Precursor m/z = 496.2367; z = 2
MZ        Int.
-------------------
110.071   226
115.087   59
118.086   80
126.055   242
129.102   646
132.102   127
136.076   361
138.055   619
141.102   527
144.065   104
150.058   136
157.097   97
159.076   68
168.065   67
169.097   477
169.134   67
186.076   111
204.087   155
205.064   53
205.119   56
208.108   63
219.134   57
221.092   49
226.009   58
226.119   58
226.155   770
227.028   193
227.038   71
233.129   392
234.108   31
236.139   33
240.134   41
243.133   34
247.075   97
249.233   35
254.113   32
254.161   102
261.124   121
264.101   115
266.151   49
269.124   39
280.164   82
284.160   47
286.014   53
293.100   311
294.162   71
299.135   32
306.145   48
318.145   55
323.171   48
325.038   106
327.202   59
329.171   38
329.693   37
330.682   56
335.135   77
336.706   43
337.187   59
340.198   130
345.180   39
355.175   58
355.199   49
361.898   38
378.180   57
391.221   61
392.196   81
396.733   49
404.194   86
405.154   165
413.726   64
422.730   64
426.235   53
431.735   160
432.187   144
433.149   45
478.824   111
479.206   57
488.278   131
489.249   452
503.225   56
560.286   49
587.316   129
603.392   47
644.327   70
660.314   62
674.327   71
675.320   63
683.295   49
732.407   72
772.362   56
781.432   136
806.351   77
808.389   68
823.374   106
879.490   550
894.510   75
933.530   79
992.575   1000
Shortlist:
* APYGNPKNM [0.99]
Mass error: -0.5 ppm
Intensity explained: 20%
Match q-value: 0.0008
Protein: Protein FAM168A (FAM168A, Q92567)
Species: Homo sapiens
Observed mass: 990.459 Da
Residues whose order the peaks leave open: A1-P2, G4-N5
Matched peaks:
141.102 → a2
169.097 → b2
489.249 → y4
136.076 → immonium Y
150.058 → y1
264.101 → y2
823.374 → y7
247.075 → y2-NH3
392.196 → y3
806.351 → y7-NH3
660.314 → y6
503.225 → b5

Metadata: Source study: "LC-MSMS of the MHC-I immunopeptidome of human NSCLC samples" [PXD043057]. Organism(s): Homo sapiens. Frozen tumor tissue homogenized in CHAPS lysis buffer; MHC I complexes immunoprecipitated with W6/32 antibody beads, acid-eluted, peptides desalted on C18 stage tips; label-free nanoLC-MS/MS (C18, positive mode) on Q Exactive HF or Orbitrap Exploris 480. Experimental condition: material: lung tumor tissue; clinical group: non-small cell lung carcinoma; extract: MHC class I immunoprecipitation (W6/32), eluted peptides. Enzyme field: none; sample not digested.